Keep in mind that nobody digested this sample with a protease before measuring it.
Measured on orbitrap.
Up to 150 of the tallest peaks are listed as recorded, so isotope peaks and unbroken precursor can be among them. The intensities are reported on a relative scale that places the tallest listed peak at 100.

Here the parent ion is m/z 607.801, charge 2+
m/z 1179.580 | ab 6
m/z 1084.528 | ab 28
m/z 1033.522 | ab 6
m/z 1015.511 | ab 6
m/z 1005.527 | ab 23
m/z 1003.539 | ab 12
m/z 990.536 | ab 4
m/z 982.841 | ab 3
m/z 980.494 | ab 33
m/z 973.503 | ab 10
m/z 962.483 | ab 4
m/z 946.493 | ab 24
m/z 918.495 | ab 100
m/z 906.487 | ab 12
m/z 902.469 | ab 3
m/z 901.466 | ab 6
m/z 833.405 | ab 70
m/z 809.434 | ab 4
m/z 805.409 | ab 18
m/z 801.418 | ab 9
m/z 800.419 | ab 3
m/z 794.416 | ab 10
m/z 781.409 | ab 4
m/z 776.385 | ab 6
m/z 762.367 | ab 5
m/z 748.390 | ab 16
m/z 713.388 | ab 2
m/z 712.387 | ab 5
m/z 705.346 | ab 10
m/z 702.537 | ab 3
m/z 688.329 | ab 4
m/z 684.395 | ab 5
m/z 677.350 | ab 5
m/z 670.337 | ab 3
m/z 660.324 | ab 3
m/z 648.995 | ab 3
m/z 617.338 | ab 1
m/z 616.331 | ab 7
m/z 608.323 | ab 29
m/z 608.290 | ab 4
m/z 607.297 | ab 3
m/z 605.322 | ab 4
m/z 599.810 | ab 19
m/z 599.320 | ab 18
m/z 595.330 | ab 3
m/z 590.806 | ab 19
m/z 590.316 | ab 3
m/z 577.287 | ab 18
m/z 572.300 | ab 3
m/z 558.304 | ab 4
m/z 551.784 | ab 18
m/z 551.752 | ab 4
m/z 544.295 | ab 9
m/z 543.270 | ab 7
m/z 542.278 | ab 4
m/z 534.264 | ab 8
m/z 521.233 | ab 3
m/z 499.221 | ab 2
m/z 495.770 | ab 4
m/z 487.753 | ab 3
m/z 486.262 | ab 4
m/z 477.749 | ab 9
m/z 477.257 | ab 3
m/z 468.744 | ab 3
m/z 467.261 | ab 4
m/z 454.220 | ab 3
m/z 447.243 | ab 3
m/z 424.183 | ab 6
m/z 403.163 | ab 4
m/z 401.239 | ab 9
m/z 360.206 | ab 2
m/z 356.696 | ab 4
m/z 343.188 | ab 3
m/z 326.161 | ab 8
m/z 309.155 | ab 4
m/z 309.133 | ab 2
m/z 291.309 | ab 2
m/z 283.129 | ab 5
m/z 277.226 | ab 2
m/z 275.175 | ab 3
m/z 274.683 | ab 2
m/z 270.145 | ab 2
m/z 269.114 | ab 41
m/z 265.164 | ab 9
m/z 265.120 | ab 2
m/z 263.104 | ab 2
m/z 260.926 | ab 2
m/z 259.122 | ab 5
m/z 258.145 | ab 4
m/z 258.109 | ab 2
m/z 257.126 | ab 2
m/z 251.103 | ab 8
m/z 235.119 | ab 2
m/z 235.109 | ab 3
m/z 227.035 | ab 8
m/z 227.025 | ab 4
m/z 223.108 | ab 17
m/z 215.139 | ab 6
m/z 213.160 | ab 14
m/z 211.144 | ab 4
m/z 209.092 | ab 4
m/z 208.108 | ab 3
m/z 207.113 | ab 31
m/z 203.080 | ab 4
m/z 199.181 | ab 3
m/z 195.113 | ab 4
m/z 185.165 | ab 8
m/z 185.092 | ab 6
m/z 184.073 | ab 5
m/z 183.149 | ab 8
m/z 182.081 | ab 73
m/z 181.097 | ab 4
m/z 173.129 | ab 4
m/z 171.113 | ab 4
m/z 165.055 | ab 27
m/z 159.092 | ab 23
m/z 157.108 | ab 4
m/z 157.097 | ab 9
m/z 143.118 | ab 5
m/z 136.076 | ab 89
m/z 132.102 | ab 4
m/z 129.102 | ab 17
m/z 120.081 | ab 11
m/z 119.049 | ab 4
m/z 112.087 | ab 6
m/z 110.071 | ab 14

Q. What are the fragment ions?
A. 182.08 (y1); 269.11 (y2); 794.42 (y7); 980.49 (y8); 235.11 (b2); 577.29 (b4); 705.35 (b5); 776.39 (b6); 833.41 (b7); 946.49 (b8); 1033.52 (b9); 251.10 (y2-18); 962.48 (y8-18); 1015.51 (b9-18); 207.11 (a2); 677.35 (a5); 748.39 (a6); 805.41 (a7); 918.50 (a8); 1005.53 (a9); 257.13 (QAG internal); 258.15 (GLS internal); 112.09 (imm(R-17)); 136.08 (imm(Y)); 159.09 (imm(W))

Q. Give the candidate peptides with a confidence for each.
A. AYWRQAGLSY
Estimated probability: 0.99